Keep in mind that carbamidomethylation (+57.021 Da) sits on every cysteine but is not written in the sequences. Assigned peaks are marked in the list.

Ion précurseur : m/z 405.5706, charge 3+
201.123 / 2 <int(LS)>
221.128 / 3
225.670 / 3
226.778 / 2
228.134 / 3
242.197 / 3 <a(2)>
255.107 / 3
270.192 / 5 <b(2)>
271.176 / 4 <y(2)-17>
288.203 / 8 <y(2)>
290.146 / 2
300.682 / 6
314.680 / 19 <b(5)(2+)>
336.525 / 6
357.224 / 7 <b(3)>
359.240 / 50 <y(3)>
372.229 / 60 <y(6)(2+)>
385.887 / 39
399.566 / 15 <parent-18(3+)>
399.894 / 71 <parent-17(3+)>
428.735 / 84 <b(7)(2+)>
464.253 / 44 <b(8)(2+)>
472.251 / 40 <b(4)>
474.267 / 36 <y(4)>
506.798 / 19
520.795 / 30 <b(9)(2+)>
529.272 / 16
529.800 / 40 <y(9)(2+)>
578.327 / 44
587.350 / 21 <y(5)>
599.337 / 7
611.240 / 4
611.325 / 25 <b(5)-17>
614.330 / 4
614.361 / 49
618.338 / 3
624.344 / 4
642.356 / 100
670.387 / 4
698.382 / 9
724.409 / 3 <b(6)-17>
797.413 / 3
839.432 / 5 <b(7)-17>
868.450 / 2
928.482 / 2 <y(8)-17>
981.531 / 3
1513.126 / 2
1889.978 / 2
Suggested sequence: RLSDRLDAIR (99%)
Modifications: none
Calculated monoisotopic mass: 1213.6891 Da
Precursor error: +0.7 ppm
Matched intensity: 63%
Order taken from the database: none

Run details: The peptides result from digestion with trypsin. Mass spectrometer: Orbitrap Exploris 480. Fragmentation method: HCD.